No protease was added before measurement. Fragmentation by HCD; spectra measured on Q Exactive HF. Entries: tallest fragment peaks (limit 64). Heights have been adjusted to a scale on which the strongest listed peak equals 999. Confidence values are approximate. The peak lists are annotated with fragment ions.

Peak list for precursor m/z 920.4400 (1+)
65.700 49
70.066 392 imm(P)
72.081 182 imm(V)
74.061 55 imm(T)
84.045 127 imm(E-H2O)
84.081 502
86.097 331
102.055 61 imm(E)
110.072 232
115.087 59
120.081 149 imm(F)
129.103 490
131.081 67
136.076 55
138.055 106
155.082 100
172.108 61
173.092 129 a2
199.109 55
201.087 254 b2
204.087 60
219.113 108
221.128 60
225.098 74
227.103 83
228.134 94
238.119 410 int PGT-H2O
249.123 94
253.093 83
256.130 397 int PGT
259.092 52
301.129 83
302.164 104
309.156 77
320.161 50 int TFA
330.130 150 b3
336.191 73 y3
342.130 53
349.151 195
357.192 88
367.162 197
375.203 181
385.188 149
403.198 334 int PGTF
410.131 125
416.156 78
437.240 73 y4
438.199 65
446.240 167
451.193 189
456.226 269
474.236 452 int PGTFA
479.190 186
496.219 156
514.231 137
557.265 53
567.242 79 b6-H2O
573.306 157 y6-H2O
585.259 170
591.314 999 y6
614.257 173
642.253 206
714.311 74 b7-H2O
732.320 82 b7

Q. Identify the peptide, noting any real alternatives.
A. AEEPGTFAV, 0.99